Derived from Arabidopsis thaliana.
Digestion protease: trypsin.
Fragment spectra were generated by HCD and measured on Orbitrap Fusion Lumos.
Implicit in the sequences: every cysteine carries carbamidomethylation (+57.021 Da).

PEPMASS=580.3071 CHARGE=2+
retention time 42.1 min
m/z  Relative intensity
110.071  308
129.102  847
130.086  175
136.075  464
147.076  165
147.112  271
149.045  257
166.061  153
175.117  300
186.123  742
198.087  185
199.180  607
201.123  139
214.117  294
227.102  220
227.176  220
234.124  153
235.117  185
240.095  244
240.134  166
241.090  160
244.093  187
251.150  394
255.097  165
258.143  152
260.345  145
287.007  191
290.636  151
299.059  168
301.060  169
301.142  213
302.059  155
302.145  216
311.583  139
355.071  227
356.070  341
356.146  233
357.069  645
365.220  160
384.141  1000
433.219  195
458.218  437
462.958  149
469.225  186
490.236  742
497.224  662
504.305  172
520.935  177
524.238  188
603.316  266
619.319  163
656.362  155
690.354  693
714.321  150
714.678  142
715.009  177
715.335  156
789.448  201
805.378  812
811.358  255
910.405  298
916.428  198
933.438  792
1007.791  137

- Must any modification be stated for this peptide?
  No.

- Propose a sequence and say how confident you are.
  LLQDSLGGNSR (confidence 99%)

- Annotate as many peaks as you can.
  {"y1": 175.117, "a2": 199.180, "b2": 227.176, "int(SLG-H2O)": 240.134, "int(SLG)": 258.143, "y4": 433.219, "y9-H2O++": 458.218, "y5": 490.236, "y6": 603.316, "y7": 690.354, "y8": 805.378, "y9-NH3": 916.428, "y9": 933.438}

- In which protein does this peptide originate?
  Kinesin-like protein KIN-4A (KIN4A, Q8GS71), residues 330 to 340 (not unique: other genes encoding it, 2).

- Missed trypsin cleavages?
  None were missed.